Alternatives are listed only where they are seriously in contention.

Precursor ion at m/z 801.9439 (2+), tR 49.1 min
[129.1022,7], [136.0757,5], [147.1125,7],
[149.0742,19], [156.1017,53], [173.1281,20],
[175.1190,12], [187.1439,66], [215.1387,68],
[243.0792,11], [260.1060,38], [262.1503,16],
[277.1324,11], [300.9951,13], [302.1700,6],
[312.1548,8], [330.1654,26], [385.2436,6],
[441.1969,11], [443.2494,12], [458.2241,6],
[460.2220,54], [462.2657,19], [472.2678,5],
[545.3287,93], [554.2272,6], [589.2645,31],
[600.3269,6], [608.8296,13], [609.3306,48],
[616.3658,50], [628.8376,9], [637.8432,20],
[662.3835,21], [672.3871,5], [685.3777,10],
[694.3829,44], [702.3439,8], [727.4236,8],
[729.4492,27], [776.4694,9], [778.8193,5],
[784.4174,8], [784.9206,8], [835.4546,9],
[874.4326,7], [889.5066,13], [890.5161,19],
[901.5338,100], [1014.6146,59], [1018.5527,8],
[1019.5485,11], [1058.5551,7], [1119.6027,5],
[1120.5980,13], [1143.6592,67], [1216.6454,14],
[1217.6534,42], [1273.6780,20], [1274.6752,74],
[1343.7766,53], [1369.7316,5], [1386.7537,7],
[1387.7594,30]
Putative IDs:
* MQK(lac)EITALAPSTIK | 0.90
Modifications: lactylation on K3; Monoisotopic mass: 1601.8698 Da; Precursor mass error: +2.1 ppm; Intensity explained: 54%; Backbone bonds with an ion: 8 of 13; Observed mass: 1601.873 Da
Peak assignments:
mz,ion
129.10,y1-H2O
147.11,y1
187.14,int. IT-CO
215.14,int. IT
243.08,b2-NH3
260.11,b2
302.17,int. STI
312.15,int. K(lac)E-H2O
330.17,int. K(lac)E
443.25,int. K(lac)EI
458.22,int. QK(lac)E
460.22,b3
545.33,y5
589.26,b4
616.37,y6
672.39,y12^2+
702.34,b5
729.45,y7
874.43,b7
901.53,y9
1014.61,y10
1058.56,b9
1143.66,y11
1343.78,y12

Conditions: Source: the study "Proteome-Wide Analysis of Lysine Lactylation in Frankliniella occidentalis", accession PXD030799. Organism of origin: Frankliniella sp. BIOUG14947-G11. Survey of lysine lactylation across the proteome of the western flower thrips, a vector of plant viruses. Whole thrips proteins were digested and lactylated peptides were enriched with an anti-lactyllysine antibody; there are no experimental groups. Conditions of this sample: material: whole insect; extract: anti-lactyllysine immunoaffinity enrichment. Proteolysis: trypsin. Instrument and fragmentation method: Q Exactive HF, HCD.